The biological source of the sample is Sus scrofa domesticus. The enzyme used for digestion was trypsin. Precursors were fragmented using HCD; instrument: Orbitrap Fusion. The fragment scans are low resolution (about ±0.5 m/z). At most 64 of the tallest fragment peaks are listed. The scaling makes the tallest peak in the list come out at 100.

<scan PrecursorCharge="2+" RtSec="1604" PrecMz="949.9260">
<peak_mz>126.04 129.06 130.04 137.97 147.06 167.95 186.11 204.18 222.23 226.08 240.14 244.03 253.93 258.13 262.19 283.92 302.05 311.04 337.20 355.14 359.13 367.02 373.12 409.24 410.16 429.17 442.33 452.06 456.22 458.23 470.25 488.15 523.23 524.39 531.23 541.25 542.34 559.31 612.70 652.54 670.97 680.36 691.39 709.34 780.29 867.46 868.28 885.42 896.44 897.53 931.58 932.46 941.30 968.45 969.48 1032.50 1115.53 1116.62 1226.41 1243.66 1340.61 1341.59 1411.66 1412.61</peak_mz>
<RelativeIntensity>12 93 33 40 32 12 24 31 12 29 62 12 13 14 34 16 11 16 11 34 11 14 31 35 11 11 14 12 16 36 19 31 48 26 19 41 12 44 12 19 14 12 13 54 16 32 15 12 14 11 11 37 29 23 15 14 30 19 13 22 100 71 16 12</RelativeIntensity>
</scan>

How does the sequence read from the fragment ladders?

The precursor is at m/z 949.9260, its charge is 2+, and its neutral mass is 1897.837 Da.

y series, C-terminal residue first, counted from water plus a proton (19.018):
y1 147.06: +128.04 = K/Q
y2 262.19: +115.13 = D
y3 409.24: +147.05 = F
y4 523.23: +113.99 = N
y 709.34: +186.11 = possibly W, or A + D, or E + G, or S + V (order not shown)
y 780.29: +70.95 = A
y 867.46: +87.17 = S
y 968.45: +100.99 = T
y 1115.53: +147.08 = F
y 1243.66: +128.13 = K/Q
y 1340.61: +96.95 = P
y 1411.66: +71.05 = A
From the final y ion to the full peptide (MH+): 487.18 = residues left unassigned

From the N-terminus, the b series, with one proton (1.007) as its origin:
b2 258.13: +257.12 = possibly A + W, or C(+57.02) + P, or E + K/Q, or R + T (order not shown)
b3 373.12: +114.99 = D
b4 488.15: +115.03 = D
b5 559.31: +71.16 = A
b 931.58: +372.27 = a gap consistent with W + W
b 1032.50: +100.92 = T

From these steps alone: <gap 257.12>DDAP(K/Q)FTSA<gap 186.11>NFD(K/Q).

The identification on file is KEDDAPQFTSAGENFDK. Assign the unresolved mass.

257.12: KE, 257.138 by calculation
186.11: GE, 186.064 by calculation
Whole peptide: calculated 1897.833 Da, measured 1897.837.

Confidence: very strong, 99%
Matched peaks: y1 (147.06) | y2 (262.19) | y3 (409.24) | y4 (523.23) | y6 (709.34) | y7 (780.29) | y8 (867.46) | y9 (968.45) | y10 (1115.53) | y11 (1243.66) | y12 (1340.61) | y12(2+) (670.97) | y13 (1411.66) | b2 (258.13) | b3 (373.12) | b4 (488.15) | b5 (559.31) | b8 (931.58) | b9 (1032.50) | y1-18 (129.06) | y6-18 (691.39) | b2-18 (240.14) | b3-18 (355.14) | b4-18 (470.25) | b5-18 (541.25) | a5 (531.23) | y3 iso1 (410.16) | b5-18 iso1 (542.34) | y8 iso1 (868.28) | y9 iso1 (969.48) | y10 iso1 (1116.62) | y12 iso1 (1341.59) | y13 iso1 (1412.61)